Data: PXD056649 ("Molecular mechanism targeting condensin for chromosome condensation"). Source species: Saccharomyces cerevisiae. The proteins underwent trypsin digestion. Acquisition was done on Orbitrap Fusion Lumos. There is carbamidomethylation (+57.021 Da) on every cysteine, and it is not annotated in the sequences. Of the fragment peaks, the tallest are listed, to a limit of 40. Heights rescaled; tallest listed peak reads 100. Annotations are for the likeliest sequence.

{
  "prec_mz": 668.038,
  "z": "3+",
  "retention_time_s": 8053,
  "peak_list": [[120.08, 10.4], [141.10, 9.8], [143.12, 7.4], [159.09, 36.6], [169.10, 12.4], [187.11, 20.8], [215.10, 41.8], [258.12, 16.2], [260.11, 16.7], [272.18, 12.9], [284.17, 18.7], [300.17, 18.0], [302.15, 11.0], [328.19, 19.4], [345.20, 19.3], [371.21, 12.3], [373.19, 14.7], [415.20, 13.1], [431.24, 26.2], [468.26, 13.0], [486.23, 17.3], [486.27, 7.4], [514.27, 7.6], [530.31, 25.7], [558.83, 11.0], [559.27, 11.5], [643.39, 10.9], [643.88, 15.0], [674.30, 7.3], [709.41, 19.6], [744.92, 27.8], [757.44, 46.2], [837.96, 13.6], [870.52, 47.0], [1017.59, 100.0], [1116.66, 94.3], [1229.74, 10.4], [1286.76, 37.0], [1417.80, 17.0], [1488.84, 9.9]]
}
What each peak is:
- 284.17: y2+
- 431.24: y3+
- 530.31: y4+
- 643.39: y5+
- 757.44: y6+
- 870.52: y7+
- 1017.59: y8+
- 1116.66: y9+
- 558.83: y9++
- 1229.74: y10+
- 1286.76: y11+
- 643.88: y11++
- 1417.80: y12+
- 709.41: y12++
- 1488.84: y13+
- 744.92: y13++
- 837.96: y14++
- 215.10: b2+
- 328.19: b3+
- 514.27: b4+
- 187.11: a2+
- 486.27: a4+
- 258.12: internal WA
- 260.11: internal AMG
- 272.18: internal LW-CO
- 300.17: internal LW
- 302.15: internal MGI
- 371.21: internal LWA
- 373.19: internal AMGI
- 415.20: internal DLW
- 486.23: internal DLWA
- 120.08: F immonium
- 159.09: W immonium
Best match: VDLWAMGIVFLNIVFHK (0.99)
PTMs: none
Chemical formula: C98H148N22O21S
Explained intensity: 91%
Observed mass: 2001.092 Da